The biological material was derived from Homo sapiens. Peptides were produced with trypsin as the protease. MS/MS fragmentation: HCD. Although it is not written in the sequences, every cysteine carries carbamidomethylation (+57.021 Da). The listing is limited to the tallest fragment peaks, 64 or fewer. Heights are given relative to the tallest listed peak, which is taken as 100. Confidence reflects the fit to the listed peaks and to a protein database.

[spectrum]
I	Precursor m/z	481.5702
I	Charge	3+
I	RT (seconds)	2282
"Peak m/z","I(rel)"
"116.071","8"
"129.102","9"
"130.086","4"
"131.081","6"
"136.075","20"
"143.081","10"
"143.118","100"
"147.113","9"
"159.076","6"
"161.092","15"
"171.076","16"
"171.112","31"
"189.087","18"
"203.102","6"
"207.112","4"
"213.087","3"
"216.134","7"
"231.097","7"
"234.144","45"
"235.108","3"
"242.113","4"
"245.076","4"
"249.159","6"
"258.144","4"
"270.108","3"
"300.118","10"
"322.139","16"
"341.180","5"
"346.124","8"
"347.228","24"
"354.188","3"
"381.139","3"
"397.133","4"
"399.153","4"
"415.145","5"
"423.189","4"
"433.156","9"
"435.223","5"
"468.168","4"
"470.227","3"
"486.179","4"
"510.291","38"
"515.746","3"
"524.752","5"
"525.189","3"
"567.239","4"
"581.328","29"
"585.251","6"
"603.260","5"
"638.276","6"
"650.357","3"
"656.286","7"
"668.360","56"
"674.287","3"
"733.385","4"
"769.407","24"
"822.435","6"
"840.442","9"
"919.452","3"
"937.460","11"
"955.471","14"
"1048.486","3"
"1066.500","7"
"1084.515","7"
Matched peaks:
mz,ion
129.102,y1-H2O
130.086,y1-NH3
131.081,int SA-CO
136.075,imm. Y
143.118,a2
147.113,y1
159.076,int SA
161.092,int ST-CO
171.076,int ST-H2O
171.112,b2
189.087,int ST
203.102,int TE-CO
207.112,int AY-CO
213.087,int TE-H2O
216.134,y2-H2O
231.097,int TE
234.144,y2
235.108,int AY
245.076,int ED
258.144,b3
322.139,int SAY
341.180,b4-H2O
346.124,int TED
347.228,y3
423.189,int TSAY
433.156,int STED
435.223,int SAYI
470.227,b5-H2O
510.291,y4
581.328,y5
585.251,b6-H2O
603.260,b6
656.286,b7-H2O
668.360,y6
769.407,y7
822.435,y8-H2O
840.442,y8
937.460,y9-H2O
955.471,y9
1066.500,y10-H2O
1084.515,y10
Match: GLSTEDATSAYISK, confident, 99%
Precursor mass error: -3.4 ppm; Share of listed intensity explained: 85%; Protein's organism: Homo sapiens; Order not fixed by the main ion series: G1-L2